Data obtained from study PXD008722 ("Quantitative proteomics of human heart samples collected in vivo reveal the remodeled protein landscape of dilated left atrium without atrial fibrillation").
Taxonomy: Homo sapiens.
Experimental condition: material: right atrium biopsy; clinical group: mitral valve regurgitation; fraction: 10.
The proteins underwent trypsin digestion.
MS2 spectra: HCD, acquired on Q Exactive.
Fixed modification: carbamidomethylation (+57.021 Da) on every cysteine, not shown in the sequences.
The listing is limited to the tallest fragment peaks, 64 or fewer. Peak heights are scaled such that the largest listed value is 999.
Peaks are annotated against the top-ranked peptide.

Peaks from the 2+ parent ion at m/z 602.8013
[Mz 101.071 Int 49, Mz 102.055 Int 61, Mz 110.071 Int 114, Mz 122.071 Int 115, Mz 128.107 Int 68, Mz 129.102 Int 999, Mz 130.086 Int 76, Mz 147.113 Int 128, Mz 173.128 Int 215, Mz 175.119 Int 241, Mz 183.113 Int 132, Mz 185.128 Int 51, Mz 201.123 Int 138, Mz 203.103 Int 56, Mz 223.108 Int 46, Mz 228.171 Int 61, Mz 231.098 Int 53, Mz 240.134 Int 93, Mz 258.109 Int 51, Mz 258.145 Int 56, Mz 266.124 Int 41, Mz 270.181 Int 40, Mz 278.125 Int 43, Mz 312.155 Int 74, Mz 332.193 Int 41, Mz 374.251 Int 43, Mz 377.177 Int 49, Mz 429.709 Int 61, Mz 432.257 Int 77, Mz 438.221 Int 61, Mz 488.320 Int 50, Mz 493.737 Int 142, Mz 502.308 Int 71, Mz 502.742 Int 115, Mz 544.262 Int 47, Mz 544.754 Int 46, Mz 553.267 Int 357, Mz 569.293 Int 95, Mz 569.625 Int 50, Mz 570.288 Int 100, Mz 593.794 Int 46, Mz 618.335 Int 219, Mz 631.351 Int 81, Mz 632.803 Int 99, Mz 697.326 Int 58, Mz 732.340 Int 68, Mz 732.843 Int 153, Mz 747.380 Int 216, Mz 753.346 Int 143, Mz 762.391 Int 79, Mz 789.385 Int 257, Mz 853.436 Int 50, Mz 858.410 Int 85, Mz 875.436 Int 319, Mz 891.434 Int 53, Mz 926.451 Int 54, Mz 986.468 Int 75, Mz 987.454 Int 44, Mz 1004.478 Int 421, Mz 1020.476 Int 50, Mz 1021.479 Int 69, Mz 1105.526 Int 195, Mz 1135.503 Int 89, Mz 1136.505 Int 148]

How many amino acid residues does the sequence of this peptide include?
It has 9 residues.

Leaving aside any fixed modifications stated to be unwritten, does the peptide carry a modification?
None to report.

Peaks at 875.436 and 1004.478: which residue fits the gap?
The distance between the peaks is 129.042, which fits the residue mass of glutamate (E), 129.043.

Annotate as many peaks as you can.
147.113 = y1 +K, 432.257 = y3 +RE, 618.335 = y4 +W, 747.380 = y5 +E, 875.436 = y6 +Q, 438.221 = y6++, 1004.478 = y7 +E, 502.742 = y7++, 1105.526 = y8 +T, 553.267 = y8++, 201.123 = b2 +VT, 129.102 = y1-H2O, 130.086 = y1-NH3, 258.145 = y2-H2O, 858.410 = y6-NH3, 429.709 = y6-NH3++, 986.468 = y7-H2O, 987.454 = y7-NH3, 493.737 = y7-H2O++, 544.262 = y8-H2O++, 544.754 = y8-NH3++, 183.113 = b2-H2O, 312.155 = b3-H2O, 173.128 = a2, 593.794 = prec-H2O++, 203.103 = TE-CO internal, 231.098 = TE internal, 258.109 = EQ internal, 101.071 = Imm-Q, 102.055 = Imm-E

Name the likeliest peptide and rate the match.
VTEQEWREK
P(correct): 0.99

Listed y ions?
y1, y3, y4, y5, y6, y7 and y8.